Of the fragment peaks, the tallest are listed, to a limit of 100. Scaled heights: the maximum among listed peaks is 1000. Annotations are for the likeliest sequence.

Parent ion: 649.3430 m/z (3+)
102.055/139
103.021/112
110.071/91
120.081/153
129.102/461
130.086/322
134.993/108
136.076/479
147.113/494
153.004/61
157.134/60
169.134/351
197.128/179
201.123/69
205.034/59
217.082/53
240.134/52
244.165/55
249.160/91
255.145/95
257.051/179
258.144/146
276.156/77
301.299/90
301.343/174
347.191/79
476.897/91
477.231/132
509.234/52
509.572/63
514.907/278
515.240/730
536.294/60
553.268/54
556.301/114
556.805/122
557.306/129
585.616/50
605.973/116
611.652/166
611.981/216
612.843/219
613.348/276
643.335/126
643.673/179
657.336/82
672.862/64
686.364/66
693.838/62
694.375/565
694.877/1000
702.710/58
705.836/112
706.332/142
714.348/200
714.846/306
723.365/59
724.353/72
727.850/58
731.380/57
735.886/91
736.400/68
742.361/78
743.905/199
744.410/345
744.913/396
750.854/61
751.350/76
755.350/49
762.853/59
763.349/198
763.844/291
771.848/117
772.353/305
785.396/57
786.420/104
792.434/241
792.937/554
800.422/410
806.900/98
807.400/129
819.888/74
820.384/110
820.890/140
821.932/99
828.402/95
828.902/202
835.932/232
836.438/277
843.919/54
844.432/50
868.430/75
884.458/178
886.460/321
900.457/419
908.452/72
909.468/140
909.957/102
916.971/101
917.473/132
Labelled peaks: 102.055 imm E | 120.081 imm F | 129.102 y1-H2O | 130.086 y1-NH3 | 147.113 y1 | 258.144 y2-H2O | 276.156 y2 | 347.191 y3 | 611.652 y15³⁺ | 611.981 y15³⁺ 13C | 643.335 precursor-H2O³⁺ | 643.673 precursor-NH3³⁺ | 735.886 b12²⁺ | 800.422 b13²⁺ | 835.932 b14²⁺ | 836.438 b14²⁺ 13C | 868.430 y14²⁺ | 900.457 b15²⁺ | 908.452 y15-NH3²⁺ | 916.971 y15²⁺ | 917.473 y15²⁺ 13C
Ranked matches:
- IPEAIRRNFELMEAEK, 90%
Mods: none
Formula: C85H140N24O26S
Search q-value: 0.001
From protein: Erlin-1 (Erlin1, Q91X78)
Residues: 177-192
Species: Mus musculus
Neutral mass: 1945.007 Da
Residues whose order the peaks leave open: E3-M12

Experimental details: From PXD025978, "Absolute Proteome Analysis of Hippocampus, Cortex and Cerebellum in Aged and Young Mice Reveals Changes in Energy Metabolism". Derived from Mus musculus. Sample details: strain: C57BL/10J; extract: SDS lysate, MED FASP LysC and trypsin digest. Cleaved with trypsin. Instrument and fragmentation method: Q Exactive HF, HCD.